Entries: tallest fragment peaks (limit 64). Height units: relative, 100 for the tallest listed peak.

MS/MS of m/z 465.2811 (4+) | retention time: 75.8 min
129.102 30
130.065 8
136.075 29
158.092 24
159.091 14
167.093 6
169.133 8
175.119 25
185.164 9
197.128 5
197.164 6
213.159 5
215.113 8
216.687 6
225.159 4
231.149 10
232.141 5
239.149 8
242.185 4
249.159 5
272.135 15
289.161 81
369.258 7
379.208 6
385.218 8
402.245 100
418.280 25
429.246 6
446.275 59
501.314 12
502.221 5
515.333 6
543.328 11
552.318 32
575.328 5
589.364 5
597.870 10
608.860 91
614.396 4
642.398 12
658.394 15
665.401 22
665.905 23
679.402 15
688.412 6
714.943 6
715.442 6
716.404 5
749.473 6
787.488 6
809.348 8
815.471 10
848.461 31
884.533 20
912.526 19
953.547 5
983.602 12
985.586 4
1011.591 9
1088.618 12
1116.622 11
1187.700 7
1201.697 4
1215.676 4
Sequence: KIGFPVLVRPSYVLGGR 99%
Modified residues: none
Molecular formula: C88H144N24O20
Protein: Carbamoyl phosphate synthase large chain (carB, Q8DUP3)
Protein positions: 699-715
Residues whose order the peaks leave open: K1-I2, G3-F4, V8-R9, P10-S11
Interpreted peaks: 136.08 [immonium Y], 158.09 [y1-NH3+], 169.13 [int PV-CO], 175.12 [y1+], 185.16 [int VL-CO], 197.13 [int PV], 213.16 [int VL], 215.11 [y2-NH3+], 225.16 [b2-NH3+], 232.14 [y2+], 242.19 [b2+], 272.14 [y3-NH3+], 289.16 [y3+], 369.26 [int LVR], 385.22 [y4-NH3+], 402.25 [y4+], 418.28 [a4+], 429.25 [b4-NH3+], 446.28 [b4+], 501.31 [y5+], 515.33 [a5+], 543.33 [b5+], 552.32 [y10++], 597.87 [b11++], 608.86 [y11++], 642.40 [b6+], 658.39 [y12++], 679.40 [b12++], 848.46 [y8+]

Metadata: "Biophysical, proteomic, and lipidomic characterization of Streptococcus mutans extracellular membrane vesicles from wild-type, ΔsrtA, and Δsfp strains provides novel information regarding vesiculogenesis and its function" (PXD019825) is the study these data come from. Organism(s): Streptococcus mutans serotype C. Sample conditions: material: cytoplasmic membrane; medium: Terleckyj defined medium; genotype: srtA deletion. Peptides were generated by digestion with trypsin. Spectrometer: Q Exactive HF.